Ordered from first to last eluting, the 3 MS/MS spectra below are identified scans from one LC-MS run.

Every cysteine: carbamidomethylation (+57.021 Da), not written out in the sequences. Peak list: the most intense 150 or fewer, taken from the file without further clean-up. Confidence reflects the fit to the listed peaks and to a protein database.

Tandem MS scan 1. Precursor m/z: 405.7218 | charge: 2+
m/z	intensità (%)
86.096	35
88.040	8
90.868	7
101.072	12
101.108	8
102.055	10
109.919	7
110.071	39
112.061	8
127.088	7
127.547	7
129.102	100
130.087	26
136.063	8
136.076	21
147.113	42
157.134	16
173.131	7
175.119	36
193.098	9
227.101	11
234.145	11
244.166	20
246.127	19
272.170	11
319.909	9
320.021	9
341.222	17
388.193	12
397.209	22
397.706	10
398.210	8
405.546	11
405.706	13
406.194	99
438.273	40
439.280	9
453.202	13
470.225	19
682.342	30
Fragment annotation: y1 +K (147.113) | y2 +P (244.166) | y3 +P (341.222) | y4 +P (438.273) | y6 +DE (682.342) | b4 (470.225) | y1-H2O (129.102) | y1-NH3 (130.087) | b2-NH3 (227.101) | b4-NH3 (453.202) | a1 (101.108) | p-NH3²⁺ (397.209) | imm. D (88.040) | imm. E (102.055) | y4 13C (439.280)
Best candidate: KDEPPPK (fairly confident)

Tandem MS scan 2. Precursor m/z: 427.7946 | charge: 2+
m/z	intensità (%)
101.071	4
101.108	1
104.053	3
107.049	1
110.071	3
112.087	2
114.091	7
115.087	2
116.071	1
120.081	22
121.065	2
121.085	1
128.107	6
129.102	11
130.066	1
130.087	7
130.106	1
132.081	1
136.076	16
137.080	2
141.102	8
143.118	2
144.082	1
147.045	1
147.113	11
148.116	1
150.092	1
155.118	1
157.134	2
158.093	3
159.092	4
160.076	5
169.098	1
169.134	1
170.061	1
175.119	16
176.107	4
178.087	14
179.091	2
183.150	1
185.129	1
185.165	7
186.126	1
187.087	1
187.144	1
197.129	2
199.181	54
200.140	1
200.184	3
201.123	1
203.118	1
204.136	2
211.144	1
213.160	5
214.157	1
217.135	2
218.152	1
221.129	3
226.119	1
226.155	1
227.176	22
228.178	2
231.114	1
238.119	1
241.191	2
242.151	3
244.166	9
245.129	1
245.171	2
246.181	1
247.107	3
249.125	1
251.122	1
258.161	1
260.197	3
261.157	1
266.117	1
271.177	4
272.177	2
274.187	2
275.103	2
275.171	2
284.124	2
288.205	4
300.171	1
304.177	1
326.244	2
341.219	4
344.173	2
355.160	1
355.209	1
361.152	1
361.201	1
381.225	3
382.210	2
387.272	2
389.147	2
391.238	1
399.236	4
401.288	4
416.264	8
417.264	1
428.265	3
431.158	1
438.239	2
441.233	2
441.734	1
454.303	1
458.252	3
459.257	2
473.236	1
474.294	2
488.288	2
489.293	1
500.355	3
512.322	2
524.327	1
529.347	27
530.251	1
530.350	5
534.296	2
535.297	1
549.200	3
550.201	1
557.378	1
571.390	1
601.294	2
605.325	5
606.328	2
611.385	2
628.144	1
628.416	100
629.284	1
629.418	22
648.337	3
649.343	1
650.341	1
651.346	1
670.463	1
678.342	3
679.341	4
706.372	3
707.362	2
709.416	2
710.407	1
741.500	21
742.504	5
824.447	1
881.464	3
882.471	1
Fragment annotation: y1 +R (175.119) | y2 +L (288.205) | y3 +Q (416.264) | y4 +L (529.347) | y5 +V (628.416) | y6 +I (741.500) | b2 +II (227.176) | b3 +V (326.244) | y1-NH3 (158.093) | y2-NH3 (271.177) | y3-NH3 (399.236) | y4-NH3 (512.322) | y5-NH3 (611.385) | a2 (199.181) | int IV-CO (185.165) | int IV (213.160) | int LQ-CO (214.157) | int LQ (242.151) | int VLQ (341.219) | int IVLQ (454.303) | imm. Q (101.071) | imm. R-NH3 (112.087) | a2 13C (200.184) | b2 13C (228.178) | y3 13C (417.264) | y4 13C (530.350) | y5 13C (629.418) | y6 13C (742.504)
Best candidate: IIVLQLR (fairly confident)

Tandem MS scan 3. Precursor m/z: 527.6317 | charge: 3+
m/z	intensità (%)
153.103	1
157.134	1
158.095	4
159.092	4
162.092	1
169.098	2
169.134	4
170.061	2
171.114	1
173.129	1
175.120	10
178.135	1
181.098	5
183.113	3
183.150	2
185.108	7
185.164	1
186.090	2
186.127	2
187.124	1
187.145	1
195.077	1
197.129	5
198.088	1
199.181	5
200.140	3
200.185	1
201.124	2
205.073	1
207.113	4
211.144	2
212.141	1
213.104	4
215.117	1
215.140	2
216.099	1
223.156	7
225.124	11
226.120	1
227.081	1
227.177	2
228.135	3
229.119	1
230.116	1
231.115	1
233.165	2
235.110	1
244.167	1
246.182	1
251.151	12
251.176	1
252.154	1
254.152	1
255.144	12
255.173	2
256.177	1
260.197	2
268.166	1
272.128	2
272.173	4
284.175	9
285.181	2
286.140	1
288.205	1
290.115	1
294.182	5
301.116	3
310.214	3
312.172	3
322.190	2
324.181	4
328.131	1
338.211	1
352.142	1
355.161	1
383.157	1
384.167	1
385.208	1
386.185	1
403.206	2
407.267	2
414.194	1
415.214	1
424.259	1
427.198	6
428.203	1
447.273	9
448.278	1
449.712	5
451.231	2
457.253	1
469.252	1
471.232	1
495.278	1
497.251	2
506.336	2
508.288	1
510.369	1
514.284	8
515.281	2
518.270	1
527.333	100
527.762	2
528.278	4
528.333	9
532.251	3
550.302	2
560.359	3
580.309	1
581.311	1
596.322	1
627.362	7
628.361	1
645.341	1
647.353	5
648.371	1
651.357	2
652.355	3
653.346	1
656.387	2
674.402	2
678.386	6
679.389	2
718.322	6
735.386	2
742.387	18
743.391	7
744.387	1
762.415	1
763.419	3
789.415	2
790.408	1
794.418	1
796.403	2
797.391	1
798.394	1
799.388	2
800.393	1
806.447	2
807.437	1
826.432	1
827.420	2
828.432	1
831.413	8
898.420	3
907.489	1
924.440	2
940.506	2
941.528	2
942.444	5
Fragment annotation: y2 +FK (294.182) | y3 +L (407.267) | y4 +V (506.336) | y6 +GD (678.386) | y7 +Q (806.447) | y8 +T (907.489) | b2 +HL (251.151) | b4 +PV (447.273) | b5 +L (560.359) | b6 +N (674.402) | y7-NH3 (789.415) | b6-H2O (656.387) | a2 (223.156) | b2 13C (252.154) | b4 13C (448.278) | y6 13C (679.389)
Best candidate: HLPVLNTQGDVLFK (confident)

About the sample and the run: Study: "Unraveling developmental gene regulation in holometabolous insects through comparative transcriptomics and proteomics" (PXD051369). The sample originates from Bombyx mori. Sample conditions: material: whole animal; time: pupa, day 3 post-pupation; stage: pupa. Enzyme used for proteolysis: trypsin. Spectra were acquired by HCD fragmentation; the instrument was Orbitrap Exploris 480.